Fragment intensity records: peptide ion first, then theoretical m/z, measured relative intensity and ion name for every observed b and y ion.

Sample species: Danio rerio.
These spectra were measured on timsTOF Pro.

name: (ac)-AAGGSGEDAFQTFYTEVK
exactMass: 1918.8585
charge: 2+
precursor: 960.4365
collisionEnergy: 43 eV
mz_values: [1534.7061,1348.6420,1233.6150,1162.5779,1134.4698,1015.5095,905.3635,887.4509,786.4033,758.2952,687.2580,639.3348,572.2311,476.2715,443.1885,386.1670,375.2238,299.1350,246.1812,242.1135]
intensity_values: [6,13,16,6,6,21,31,32,32,30,39,100,26,72,21,25,38,47,17,26]
ann: ["y13","y11","y10","y9","b12","y8","b10","y7","y6","b9","b8","y5","b7","y4","b6","b5","y3","b4","y2","b3"]

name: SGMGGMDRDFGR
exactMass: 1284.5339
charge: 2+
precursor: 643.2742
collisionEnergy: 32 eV
mz_values: [1054.4081,907.3397,792.3127,765.3638,650.3369,636.2116,494.2358,379.2088,333.1227]
intensity_values: [6,63,29,13,8,26,24,100,31]
ann: ["b10","b9","b8","y6","y5","b7","y4","y3","b4"]

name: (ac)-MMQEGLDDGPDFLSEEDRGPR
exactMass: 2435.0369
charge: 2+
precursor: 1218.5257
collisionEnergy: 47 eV
mz_values: [1205.5909,1019.3809,962.3594,847.3325,732.3055,729.3638,619.2214,600.3212,485.2943]
intensity_values: [20,20,19,59,59,48,37,44,100]
ann: ["y10","b9","b8","b7","b6","y6","b5","y5","y4"]

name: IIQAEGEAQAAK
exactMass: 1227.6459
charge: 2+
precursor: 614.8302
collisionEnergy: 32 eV
mz_values: [1115.5691,1002.4850,940.4734,874.4265,812.4149,803.3894,741.3777,674.3468,617.3253,612.3351,555.3137,488.2827,426.2711,417.2456,355.2340,289.1870,227.1754]
intensity_values: [19,50,11,39,10,34,23,93,25,11,33,100,30,63,47,54,34]
ann: ["y11","y10","b9","y9","b8","y8","b7","y7","y6","b6","b5","y5","b4","y4","b3","y3","b2"]